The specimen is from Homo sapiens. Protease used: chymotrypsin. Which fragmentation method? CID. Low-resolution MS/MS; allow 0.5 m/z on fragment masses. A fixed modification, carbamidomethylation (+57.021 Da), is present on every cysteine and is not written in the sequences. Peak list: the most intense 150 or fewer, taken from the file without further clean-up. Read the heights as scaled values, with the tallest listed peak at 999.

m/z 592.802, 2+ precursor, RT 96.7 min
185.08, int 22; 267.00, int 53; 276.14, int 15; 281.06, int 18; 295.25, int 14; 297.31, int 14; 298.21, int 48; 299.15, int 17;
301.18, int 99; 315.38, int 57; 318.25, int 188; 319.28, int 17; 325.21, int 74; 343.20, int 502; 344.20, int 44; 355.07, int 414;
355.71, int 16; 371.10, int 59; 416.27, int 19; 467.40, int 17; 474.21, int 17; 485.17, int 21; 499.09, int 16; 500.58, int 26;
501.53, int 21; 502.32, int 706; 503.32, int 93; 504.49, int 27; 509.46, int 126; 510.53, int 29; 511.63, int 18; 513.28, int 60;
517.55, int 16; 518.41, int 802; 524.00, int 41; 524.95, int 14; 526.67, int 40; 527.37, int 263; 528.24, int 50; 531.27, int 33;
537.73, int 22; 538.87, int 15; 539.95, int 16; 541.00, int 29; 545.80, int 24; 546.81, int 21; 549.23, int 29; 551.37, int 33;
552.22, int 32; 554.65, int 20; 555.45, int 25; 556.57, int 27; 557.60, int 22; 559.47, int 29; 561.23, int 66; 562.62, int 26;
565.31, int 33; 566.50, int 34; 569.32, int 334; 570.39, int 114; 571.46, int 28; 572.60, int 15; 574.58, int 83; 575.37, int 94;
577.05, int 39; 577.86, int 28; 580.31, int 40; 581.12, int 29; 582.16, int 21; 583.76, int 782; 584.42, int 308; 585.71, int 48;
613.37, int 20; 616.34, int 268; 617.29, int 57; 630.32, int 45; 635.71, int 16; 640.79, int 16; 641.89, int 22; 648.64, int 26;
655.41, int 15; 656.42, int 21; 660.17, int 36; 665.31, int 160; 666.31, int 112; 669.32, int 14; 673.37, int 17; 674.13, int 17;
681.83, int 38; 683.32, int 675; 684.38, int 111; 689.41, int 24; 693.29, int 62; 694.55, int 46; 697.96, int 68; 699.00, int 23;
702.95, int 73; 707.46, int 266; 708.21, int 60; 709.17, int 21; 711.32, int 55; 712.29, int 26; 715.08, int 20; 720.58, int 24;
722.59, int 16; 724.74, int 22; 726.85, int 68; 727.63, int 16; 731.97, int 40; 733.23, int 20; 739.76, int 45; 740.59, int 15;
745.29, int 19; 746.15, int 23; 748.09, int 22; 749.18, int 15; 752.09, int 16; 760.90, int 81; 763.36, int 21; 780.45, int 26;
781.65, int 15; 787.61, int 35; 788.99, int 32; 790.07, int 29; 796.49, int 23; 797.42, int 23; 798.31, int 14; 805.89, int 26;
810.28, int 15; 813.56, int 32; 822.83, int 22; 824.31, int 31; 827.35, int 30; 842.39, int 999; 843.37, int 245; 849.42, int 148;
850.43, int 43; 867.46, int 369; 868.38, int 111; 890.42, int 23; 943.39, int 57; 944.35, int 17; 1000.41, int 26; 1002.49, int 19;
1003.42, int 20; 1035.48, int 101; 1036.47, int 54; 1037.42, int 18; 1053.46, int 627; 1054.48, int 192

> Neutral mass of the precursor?
The calculation (m/z − 1.00728) × 2 returns 1183.589 Da.

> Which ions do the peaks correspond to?
185.08 (b2), 301.18 (y2-NH3), 318.25 (y2), 325.21 (b4-H2O), 343.20 (b4), 502.32 (y4), 503.32 (y4 M+1), 551.37 (b6-H2O), 569.32 (b6), 570.39 (b6 M+1), 583.76 (precursor-H2O++), 616.34 (y5), 617.29 (y5 M+1), 665.31 (b7-H2O), 683.32 (b7), 684.38 (b7 M+1), 763.36 (b8-NH3), 780.45 (b8), 781.65 (b8 M+1), 842.39 (y7), 843.37 (y7 M+1), 849.42 (b9-H2O), 867.46 (b9), 868.38 (b9 M+1), 943.39 (y8), 944.35 (y8 M+1), 1000.41 (y9), 1035.48 (b10-H2O), 1053.46 (b10), 1054.48 (b10 M+1)

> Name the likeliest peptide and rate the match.
ALGTPENPSWL, secure, 99%

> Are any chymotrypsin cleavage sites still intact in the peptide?
The missed-cleavage count is 2, with no cut after L2 and W10.